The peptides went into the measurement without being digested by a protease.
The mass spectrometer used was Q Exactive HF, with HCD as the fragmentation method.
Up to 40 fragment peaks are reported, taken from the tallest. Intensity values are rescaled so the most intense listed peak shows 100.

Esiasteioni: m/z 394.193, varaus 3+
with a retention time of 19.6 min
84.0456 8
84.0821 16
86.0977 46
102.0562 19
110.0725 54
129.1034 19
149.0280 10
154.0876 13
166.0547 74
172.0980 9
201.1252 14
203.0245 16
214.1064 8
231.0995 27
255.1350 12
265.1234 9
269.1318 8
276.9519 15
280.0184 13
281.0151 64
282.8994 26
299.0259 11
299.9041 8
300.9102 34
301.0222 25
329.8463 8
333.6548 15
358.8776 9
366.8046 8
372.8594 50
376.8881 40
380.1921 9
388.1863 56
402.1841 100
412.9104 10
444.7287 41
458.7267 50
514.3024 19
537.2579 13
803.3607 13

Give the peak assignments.
166.0547  y(1)
265.1234  y(2)
537.2579  b(4)
269.1318  b(4)++
333.6548  b(5)++
803.3607  b(6)
402.1841  b(6)++
458.7267  b(7)++
201.1252  y(2)-CH4SO
372.8594  prec-CH4SO+++
388.1863  prec-H2O+++
380.1921  int EHL
84.0456  E-H2O immonium
86.0977  L/I immonium
102.0562  E immonium
110.0725  H immonium

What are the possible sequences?
HENREHLVM[Oxidation] (firm)

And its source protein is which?
Dual specificity protein kinase CLK3 (CLK3, P49761), residues 377 to 385.